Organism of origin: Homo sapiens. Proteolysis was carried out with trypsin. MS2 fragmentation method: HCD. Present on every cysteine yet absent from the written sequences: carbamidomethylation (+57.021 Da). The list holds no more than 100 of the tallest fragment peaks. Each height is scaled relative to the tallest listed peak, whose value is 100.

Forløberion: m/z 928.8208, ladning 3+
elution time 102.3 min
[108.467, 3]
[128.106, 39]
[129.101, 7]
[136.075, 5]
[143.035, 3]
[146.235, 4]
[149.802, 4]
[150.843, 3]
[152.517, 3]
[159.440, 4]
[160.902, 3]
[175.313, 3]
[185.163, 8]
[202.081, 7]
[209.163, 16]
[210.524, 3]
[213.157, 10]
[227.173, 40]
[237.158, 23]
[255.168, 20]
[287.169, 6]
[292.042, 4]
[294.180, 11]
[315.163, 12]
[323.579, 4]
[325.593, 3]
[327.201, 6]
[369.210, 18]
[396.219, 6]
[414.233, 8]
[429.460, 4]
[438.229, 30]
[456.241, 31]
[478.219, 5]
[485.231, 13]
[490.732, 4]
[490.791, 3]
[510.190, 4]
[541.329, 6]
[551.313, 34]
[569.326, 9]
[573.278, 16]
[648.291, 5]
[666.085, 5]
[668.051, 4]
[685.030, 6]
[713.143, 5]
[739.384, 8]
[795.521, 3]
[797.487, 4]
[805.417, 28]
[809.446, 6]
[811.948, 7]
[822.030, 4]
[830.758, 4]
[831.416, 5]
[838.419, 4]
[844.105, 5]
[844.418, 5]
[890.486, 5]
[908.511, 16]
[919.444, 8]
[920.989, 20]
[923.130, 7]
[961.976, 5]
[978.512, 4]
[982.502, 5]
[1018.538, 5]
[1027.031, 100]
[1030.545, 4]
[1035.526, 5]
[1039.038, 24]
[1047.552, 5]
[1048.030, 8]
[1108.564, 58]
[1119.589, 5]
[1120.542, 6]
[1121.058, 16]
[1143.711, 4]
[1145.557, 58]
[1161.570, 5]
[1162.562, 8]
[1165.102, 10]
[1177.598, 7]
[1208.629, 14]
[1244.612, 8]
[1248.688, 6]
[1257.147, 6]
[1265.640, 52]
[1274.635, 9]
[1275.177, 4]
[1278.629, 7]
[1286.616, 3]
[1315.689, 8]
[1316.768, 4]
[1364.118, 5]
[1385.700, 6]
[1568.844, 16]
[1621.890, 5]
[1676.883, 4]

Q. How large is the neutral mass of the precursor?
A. It comes to 2783.441 Da, via (m/z − 1.00728) × 3.

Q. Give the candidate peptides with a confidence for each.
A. {"(+42.01)-LVNSLYPDGSKPVKVPENPPSMVFK": "90%"}

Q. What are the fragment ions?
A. {"y19^2": 1027.031, "y20^2": 1108.564, "y10": 1145.557, "y23^2": 1265.640, "a2": 227.173, "a1": 128.106, "b5-H2O": 551.313, "b4": 456.241, "b4-H2O": 438.229, "y7": 805.417, "b19^2": 1039.038, "b2-H2O": 237.158, "b2": 255.168, "y17^2": 920.989, "b3": 369.210, "y10^2": 573.278, "y14": 1568.844, "y22^2": 1208.629, "internal PDGSK": 485.231, "internal NSL": 315.163, "y2": 294.180, "y21^2": 1165.102, "b5": 569.326, "internal VNSL": 414.233, "y8": 919.444, "y11": 1244.612, "b15-NH3^2": 811.948, "internal NS": 202.081, "y1-H2O": 129.101, "precursor-NH3^3": 923.130, "y23-NH3^2": 1257.147, "a5": 541.329, "y19-NH3^2": 1018.538, "immonium Y": 136.075, "b15-H2O": 1621.890, "b19-NH3^2": 1030.545, "y18^2": 978.512}

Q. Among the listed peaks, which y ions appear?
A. y2, y7, y8, y10, y11, y14, y17, y18, y19, y20, y21, y22 and y23.

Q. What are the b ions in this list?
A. b2, b3, b4, b5 and b19.